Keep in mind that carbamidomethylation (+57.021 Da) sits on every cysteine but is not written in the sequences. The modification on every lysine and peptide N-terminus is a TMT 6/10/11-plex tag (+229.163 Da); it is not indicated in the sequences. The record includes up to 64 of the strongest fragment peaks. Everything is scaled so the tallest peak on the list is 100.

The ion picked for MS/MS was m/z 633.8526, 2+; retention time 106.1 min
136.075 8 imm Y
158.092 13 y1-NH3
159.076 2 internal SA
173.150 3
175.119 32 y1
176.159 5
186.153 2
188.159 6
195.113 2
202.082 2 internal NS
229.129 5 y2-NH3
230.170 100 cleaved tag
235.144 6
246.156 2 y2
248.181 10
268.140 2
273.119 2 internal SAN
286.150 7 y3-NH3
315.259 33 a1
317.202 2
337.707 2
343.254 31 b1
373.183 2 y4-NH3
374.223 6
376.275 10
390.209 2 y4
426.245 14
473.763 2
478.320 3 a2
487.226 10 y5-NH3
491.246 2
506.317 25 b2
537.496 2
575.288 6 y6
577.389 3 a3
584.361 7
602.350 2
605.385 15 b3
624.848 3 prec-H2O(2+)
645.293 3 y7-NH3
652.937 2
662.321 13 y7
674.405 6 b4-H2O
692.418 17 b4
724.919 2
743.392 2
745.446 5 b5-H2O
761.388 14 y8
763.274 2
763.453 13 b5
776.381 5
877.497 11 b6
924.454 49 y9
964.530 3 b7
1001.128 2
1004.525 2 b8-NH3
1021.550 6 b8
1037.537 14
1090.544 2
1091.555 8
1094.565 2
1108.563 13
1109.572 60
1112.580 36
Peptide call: IYVSANSGAR
Match probability: 99%
Molecular formula: C52[13C]4H92N15[15N]O17 | Theoretical neutral mass: 1265.6931 Da | Matched intensity: 66% | Bond coverage: 9 of 9 | Measured neutral mass: 1265.691 Da | Residues whose order the peaks leave open: none

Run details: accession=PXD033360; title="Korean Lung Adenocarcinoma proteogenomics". The sample material stems from Homo sapiens. Digested with trypsin. Run on Q Exactive, fragmented with HCD.